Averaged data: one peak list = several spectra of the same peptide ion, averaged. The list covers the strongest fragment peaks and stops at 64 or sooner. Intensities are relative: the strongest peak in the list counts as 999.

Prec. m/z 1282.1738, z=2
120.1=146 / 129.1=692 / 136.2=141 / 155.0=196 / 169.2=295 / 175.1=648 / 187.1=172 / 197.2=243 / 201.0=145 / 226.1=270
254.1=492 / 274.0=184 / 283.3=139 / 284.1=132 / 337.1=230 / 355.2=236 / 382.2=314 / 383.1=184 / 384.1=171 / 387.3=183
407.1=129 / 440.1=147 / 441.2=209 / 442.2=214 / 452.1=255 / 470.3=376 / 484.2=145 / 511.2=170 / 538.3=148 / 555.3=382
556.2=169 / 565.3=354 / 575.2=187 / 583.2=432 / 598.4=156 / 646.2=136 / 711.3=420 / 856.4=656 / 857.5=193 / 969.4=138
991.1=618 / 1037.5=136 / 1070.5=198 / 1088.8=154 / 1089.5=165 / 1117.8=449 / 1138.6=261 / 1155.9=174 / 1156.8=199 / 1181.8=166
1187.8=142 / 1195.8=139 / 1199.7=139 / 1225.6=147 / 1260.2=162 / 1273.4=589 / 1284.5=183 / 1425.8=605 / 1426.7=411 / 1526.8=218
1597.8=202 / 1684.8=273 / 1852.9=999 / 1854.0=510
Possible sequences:
1) ISEGPVKPASATPEETLPLAWVDR (prob. 99%)
PTMs: none | Chemical formula: C115H183N29O37 | Monoisotopic mass: 2562.3330 Da | Backbone bonds with an ion: 17 of 23 | Residues the ladder does not order: P8-A9, P13-E14, T16-L17, P18-L19, W21-D23
Identified fragments:
120.1=146 (?) / 129.1=692 (?) / 136.2=141 (?) / 155.0=196 (?) / 169.2=295 (?) / 175.1=648 (y1+) / 187.1=172 (?) / 197.2=243 (?) / 201.0=145 (b2+) / 226.1=270 (?)
254.1=492 (?) / 274.0=184 (?) / 283.3=139 (?) / 284.1=132 (?) / 337.1=230 (?) / 355.2=236 (?) / 382.2=314 (?) / 383.1=184 (?) / 384.1=171 (?) / 387.3=183 (b4+)
407.1=129 (?) / 440.1=147 (?) / 441.2=209 (?) / 442.2=214 (?) / 452.1=255 (?) / 470.3=376 (?) / 484.2=145 (b5+) / 511.2=170 (?) / 538.3=148 (?) / 555.3=382 (a6+)
556.2=169 (?) / 565.3=354 (b6-H2O+) / 575.2=187 (y4+) / 583.2=432 (b6+) / 598.4=156 (?) / 646.2=136 (y5+) / 711.3=420 (b7+) / 856.4=656 (y7+) / 857.5=193 (y7+ M+1) / 969.4=138 (?)
991.1=618 (y18++) / 1037.5=136 (b11+) / 1070.5=198 (y9+) / 1088.8=154 (?) / 1089.5=165 (?) / 1117.8=449 (y21++) / 1138.6=261 (b12+) / 1155.9=174 (?) / 1156.8=199 (?) / 1181.8=166 (?)
1187.8=142 (?) / 1195.8=139 (?) / 1199.7=139 (y10+) / 1225.6=147 (y23++) / 1260.2=162 (?) / 1273.4=589 (parent-H2O++) / 1284.5=183 (?) / 1425.8=605 (y12+) / 1426.7=411 (y12+ M+1) / 1526.8=218 (y13+)
1597.8=202 (y14+) / 1684.8=273 (y15+) / 1852.9=999 (y17+) / 1854.0=510 (y17+ M+1)

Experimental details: The biological material was derived from Zea mays. How were the ions fragmented? By HCD. Fragment masses are of low resolution, good to about 0.5 m/z.